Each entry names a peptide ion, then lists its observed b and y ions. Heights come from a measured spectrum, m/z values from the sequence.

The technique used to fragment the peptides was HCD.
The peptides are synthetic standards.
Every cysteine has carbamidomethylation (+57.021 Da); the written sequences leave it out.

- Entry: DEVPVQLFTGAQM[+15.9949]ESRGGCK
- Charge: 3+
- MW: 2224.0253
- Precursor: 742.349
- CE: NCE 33
m/z|Rel. Int.|Ion
147.113|0.09|y1
245.077|1.00|b2
307.143|0.05|y2
344.145|0.09|b3
421.186|0.02|y4
534.732|0.02|y9 2+
570.250|0.02|y10 2+
577.287|0.02|y5
598.761|0.09|y11 2+
649.285|0.16|y12 2+
664.320|0.07|y6
722.819|0.23|y13 2+
779.361|0.19|y14 2+
793.362|0.07|y7
843.390|0.29|y15 2+
892.925|0.09|y16 2+
940.398|0.04|y8
941.451|0.40|y17 2+
1068.456|0.06|y9
1139.493|0.02|y10
1196.515|0.10|y11
1297.562|0.10|y12
1444.631|0.05|y13
1557.715|0.02|y14
//

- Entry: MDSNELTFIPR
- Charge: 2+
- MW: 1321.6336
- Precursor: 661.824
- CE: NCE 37
m/z|Rel. Int.|Ion
175.119|0.73|y1
247.075|0.41|b2
272.172|1.00|y2
334.107|0.11|b3
385.256|0.25|y3
448.150|0.04|b4
532.324|0.45|y4
577.192|0.07|b5
633.372|1.00|y5
746.456|0.78|y6
875.499|0.29|y7
989.541|0.17|y8
1076.573|0.35|y9
1191.600|0.20|y10
//

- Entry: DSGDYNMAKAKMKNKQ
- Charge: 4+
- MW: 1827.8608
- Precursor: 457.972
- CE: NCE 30
m/z|Rel. Int.|Ion
147.076|0.47|y1
203.066|0.48|b2
260.088|0.10|b3
275.171|0.11|y2
324.679|0.06|y5 2+
349.543|0.02|y9 3+
375.115|0.03|b4
388.726|0.03|y6 2+
389.214|0.10|y3
393.223|0.05|y10 3+
424.245|0.13|y7 2+
431.237|0.15|y11 3+
485.592|0.77|y12 3+
488.292|0.21|y8 2+
517.309|0.15|y4
523.811|0.54|y9 2+
523.934|0.49|y13 3+
542.941|1.00|y14 3+
571.952|0.20|y15 3+
589.331|0.53|y10 2+
646.352|0.93|y11 2+
648.350|0.18|y5
727.884|0.43|y12 2+
776.445|0.04|y6
785.397|0.12|y13 2+
813.908|0.03|y14 2+
847.482|0.09|y7
975.577|0.03|y8
1046.614|0.02|y9
//

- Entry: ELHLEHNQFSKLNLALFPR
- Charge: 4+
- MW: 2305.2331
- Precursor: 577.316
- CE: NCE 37
m/z|Rel. Int.|Ion
175.119|0.22|y1
210.124|0.02|y3 2+
243.134|0.04|b2
272.172|0.30|y2
380.193|0.37|b3
419.240|0.44|y3
437.214|0.06|b7 2+
493.277|0.03|b4
501.244|0.07|b8 2+
532.324|0.97|y4
536.337|0.03|y9 2+
562.314|0.02|y14 3+
579.853|0.04|y10 2+
603.361|1.00|y5
618.294|0.05|b10 2+
622.320|0.09|b5
653.388|0.02|y11 2+
682.341|0.03|b11 2+
688.709|0.03|y17 3+
716.445|0.28|y6
738.883|0.03|b12 2+
759.378|0.09|b6
774.438|0.04|y13 2+
830.488|0.36|y7
873.421|0.05|b7
943.572|0.21|y8
1001.480|0.05|b8
1071.667|0.02|y9
1158.699|0.08|y10
1305.768|0.03|y11
//